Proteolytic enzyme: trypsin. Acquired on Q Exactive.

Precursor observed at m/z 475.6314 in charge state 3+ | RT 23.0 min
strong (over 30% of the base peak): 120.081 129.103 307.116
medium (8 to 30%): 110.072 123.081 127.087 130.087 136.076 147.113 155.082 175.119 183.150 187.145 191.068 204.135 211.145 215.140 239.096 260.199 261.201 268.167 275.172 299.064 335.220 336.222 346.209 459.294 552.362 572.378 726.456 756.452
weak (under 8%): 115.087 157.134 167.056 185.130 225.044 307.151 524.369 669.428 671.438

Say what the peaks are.
m/z 147.113: y1 +K
m/z 204.135: y2 +G
m/z 275.172: y3 +A
m/z 346.209: y4 +A
m/z 459.294: y5 +L
m/z 572.378: y6 +L
m/z 669.428: y7 +P
m/z 335.220: y7^2+
m/z 726.456: y8 +G
m/z 552.362: b5
m/z 756.452: b7 +FG
m/z 129.103: y1-18
m/z 130.087: y1-17
m/z 524.369: a5
m/z 268.167: int PGL
m/z 120.081: imm F

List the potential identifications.
1. KRPGLFGPLLAAGK 99%

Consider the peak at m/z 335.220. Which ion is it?
The peak at m/z 335.220 belongs to y7^2+, i.e. the last 7 residues (PLLAAGK), charge 2+.

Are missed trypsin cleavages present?
1, after K1.

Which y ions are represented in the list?
y1, y2, y3, y4, y5, y6, y7 and y8.

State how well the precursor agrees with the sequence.
The m/z calculates to 475.6294, so the error is +4.2 ppm.